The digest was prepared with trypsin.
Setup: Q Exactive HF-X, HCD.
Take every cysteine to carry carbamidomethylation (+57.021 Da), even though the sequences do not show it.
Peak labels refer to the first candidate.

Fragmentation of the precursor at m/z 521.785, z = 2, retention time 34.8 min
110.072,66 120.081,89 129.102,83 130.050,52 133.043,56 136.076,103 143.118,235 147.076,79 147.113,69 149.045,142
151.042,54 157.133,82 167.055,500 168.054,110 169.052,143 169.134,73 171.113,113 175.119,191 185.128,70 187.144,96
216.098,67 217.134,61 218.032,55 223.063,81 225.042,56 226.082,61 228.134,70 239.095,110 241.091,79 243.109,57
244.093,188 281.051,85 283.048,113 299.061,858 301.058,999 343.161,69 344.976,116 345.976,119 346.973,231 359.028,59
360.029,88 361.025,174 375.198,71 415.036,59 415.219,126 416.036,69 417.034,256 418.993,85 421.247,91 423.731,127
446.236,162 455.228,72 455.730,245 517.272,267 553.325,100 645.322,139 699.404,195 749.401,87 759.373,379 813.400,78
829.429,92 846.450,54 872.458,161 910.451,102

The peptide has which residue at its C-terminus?
That is arginine (R).

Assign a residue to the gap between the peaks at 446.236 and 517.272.
Between the peaks lies a gap of 71.036, matching alanine (A), for which the residue mass is 71.037.

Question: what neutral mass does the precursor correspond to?
The neutral mass is 1041.555 Da, from (m/z − 1.00728) × 2.

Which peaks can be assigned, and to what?
175.119 y1 +R, 375.198 y3 +AE, 446.236 y4 +A, 517.272 y5 +A, 759.373 y7 +NQ, 872.458 y8 +I, 171.113 b2 +GI, 143.118 a2

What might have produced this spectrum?
GIINQAAAER (high, 99%)

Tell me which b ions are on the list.
b2.

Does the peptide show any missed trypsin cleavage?
Count: 0.

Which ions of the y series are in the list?
y1, y3, y4, y5, y7 and y8.